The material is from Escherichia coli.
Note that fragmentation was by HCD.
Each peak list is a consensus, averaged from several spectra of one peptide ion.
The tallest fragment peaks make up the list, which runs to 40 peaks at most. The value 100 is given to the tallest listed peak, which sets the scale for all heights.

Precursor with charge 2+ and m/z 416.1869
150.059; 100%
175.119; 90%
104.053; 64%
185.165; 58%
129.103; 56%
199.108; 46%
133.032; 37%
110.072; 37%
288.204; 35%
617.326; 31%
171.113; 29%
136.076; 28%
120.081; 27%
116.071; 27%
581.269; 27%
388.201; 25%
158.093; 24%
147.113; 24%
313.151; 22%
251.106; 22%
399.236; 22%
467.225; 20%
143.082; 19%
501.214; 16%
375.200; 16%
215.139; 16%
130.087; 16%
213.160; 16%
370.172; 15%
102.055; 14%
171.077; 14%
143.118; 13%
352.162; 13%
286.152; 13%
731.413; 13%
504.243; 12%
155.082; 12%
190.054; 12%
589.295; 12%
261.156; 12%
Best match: TPNPGNTM
Probability correct: 99%
Formula: C33H54N10O13S
Matched intensity: 33%
From protein: ATP-dependent zinc metalloprotease FtsH (ftsH, P0AAI3)
Position in protein: 630-637
Residues the ladder does not order: T1-P2, P4-G5
Peak assignments: 104.053 immonium M | 150.059 y1 | 171.113 a2 | 199.108 b2 | 251.106 y2 | 313.151 b3 | 370.172 PGNT internal | 467.225 b5 | 501.214 y5-H2O | 581.269 b6